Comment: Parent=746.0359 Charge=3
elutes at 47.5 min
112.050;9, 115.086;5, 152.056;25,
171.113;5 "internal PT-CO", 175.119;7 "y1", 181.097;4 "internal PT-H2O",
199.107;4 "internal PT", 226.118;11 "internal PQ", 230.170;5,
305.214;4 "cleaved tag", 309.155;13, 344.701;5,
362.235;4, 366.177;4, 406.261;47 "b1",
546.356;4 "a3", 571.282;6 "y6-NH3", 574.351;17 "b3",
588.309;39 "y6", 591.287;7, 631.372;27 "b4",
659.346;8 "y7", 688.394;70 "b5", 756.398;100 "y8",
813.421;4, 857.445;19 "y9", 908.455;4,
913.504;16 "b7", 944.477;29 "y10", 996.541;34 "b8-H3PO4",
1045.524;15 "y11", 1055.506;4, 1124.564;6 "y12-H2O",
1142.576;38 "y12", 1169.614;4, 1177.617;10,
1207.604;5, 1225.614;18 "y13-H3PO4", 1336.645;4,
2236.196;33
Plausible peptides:
* [TMTpro]-TPAGGPQT[Phospho]PTSTPAPGSATR | almost certain
PTMs: a TMTpro tag on the N-terminus and phosphorylation on T8
Monoisotopic mass: 2235.0857 Da
Error: +0.1 ppm
Explained intensity: 78%
Bonds covered: 13 of 19
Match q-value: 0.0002
Source protein: Splicing factor ESS-2 homolog (Ess2, O70279)
Residues: 433-452
Observed mass: 2235.086 Da

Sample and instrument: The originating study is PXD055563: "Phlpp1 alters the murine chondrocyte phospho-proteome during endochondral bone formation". The specimen is from Mus musculus. Sample details: material: chondrocytes; extract: phosphopeptide enriched (Fe-NTA); fraction: 01. Proteins were digested with trypsin. Spectrometer: Orbitrap Fusion Lumos.